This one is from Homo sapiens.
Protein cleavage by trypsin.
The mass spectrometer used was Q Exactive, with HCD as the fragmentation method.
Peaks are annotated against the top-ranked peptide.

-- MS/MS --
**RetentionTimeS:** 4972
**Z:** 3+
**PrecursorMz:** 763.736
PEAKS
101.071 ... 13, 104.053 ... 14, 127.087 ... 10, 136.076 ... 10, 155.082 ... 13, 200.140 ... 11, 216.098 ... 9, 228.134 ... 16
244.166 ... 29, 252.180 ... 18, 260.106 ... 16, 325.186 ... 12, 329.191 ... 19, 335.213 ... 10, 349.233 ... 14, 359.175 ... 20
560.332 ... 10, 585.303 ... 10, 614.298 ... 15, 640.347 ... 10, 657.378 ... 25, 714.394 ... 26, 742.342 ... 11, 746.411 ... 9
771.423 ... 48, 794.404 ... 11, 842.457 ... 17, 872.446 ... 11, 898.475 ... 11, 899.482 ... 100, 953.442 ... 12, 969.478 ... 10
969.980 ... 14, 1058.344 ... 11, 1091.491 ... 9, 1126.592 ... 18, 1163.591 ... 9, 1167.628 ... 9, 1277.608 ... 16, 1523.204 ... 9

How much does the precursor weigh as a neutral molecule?
By the relation M = (m/z − 1.00728) × 3, M is 2288.186 Da.

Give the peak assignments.
- y3, 335.213
- y5, 560.332
- y6, 657.378
- y6(2+), 329.191
- y7, 714.394
- y8, 771.423
- y9, 842.457
- y10, 899.482
- y12, 1126.592
- b2, 155.082
- b7, 614.298
- b8, 742.342
- b11, 953.442
- b13, 1163.591
- b14, 1277.608
- y6-NH3, 640.347
- a2, 127.087
- IN-CO internal, 200.140
- TGG internal, 216.098
- IN internal, 228.134
- PIN internal, 325.186
- imm Q, 101.071
- imm M, 104.053

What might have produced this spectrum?
GPMTGGIQGPGPINIGAGGPPQGPR[+6.0201]
Certainty: 99%

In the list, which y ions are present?
y3, y5, y6, y7, y8, y9, y10 and y12.